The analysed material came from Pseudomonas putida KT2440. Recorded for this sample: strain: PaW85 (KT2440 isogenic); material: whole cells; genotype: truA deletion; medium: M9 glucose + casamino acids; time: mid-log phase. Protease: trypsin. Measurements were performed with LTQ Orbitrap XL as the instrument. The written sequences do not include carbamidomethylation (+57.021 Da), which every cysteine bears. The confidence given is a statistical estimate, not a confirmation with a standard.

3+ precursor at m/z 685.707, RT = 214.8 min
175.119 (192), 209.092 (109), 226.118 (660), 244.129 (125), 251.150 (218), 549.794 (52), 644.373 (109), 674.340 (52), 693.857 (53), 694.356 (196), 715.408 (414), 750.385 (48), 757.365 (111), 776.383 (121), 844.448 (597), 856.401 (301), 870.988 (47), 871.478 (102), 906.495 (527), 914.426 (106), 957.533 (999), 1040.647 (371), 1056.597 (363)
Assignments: 175.119 y1 | 226.118 b2-H2O | 244.129 b2 | 549.794 b10(2+) | 644.373 y5 | 715.408 y6 | 757.365 b7 | 844.448 y7 | 870.988 y15(2+) | 906.495 y16(2+) | 957.533 y8 | 1056.597 y9
Proposed sequence: DKAEDVVNKVLEAENLLR - 0.99
Matched intensity: 71%
Cleavages seen: 9 of 17
Species: Pseudomonas putida